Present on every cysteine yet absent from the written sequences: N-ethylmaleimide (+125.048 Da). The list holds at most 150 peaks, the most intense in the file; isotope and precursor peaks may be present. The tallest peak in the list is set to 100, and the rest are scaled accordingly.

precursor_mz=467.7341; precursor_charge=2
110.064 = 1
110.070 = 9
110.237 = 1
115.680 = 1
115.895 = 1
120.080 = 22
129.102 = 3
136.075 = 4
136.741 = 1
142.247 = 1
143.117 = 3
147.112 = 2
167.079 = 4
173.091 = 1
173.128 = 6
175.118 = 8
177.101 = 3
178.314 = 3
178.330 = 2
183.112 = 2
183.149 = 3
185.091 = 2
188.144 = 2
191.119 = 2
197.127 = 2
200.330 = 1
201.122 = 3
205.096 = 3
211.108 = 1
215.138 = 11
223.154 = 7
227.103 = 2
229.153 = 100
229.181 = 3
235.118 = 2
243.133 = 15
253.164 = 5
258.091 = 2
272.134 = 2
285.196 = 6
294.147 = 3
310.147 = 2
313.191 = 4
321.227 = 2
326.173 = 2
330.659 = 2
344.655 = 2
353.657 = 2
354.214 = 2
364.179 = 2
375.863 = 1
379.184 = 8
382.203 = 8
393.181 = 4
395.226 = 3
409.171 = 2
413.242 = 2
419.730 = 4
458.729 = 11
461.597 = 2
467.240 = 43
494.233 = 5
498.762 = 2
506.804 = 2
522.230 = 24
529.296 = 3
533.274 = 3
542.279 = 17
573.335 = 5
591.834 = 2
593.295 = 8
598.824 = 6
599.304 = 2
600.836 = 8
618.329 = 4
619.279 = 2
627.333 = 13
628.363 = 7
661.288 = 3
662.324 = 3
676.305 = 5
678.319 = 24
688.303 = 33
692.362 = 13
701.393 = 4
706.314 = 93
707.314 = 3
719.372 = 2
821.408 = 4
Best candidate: RDSYPSPL
ID confidence: moderate
Observed mass: 933.454 Da
Fragment matches:
229.153 y2
706.314 b6
688.303 b6-H2O
678.319 a6
522.230 b4
458.729 p-H2O^2
494.233 a4
393.181 b7-H2O^2
136.075 Y immonium
167.079 int PS-H2O
707.314 b6 iso1
395.226 y4-H2O
344.655 b6-H2O^2
619.279 b5
272.134 b2
185.091 int PS
310.147 b5^2
353.657 b6^2
413.242 y4

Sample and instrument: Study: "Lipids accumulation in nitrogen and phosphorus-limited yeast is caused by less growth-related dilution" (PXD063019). Species in the dataset: Yarrowia lipolytica and Rhodotorula toruloides. Proteins were digested with trypsin. Fragmented by HCD.